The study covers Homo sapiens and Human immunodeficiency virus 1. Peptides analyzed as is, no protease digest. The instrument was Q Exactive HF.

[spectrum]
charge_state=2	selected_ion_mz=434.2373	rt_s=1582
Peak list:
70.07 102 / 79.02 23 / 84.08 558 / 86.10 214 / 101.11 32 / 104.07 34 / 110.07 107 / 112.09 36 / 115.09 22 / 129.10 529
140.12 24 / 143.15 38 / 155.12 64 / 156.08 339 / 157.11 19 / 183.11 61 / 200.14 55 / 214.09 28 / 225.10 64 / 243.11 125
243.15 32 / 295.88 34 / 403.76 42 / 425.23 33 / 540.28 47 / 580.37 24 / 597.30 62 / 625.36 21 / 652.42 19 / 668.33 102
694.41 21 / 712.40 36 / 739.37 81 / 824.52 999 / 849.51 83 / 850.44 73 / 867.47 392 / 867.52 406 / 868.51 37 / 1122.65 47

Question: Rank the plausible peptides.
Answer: KAAGPSLSH 0.99

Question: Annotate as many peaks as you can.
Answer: imm(P) = 70.07; imm(K-NH3) = 84.08; imm(L/I) = 86.10; a1 = 101.11; imm(H) = 110.07; y1 = 156.08; b2-NH3 = 183.11; b2 = 200.14; y2-H2O = 225.10; y2 = 243.11; precursor-H2O(2+) = 425.23; y5 = 540.28; y6 = 597.30; b7 = 625.36; y7 = 668.33; b8 = 712.40; y8 = 739.37; precursor = 867.47

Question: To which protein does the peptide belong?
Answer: Replication protein A 70 kDa DNA-binding subunit (RPA1, P27694, Homo sapiens), residues 167 to 175.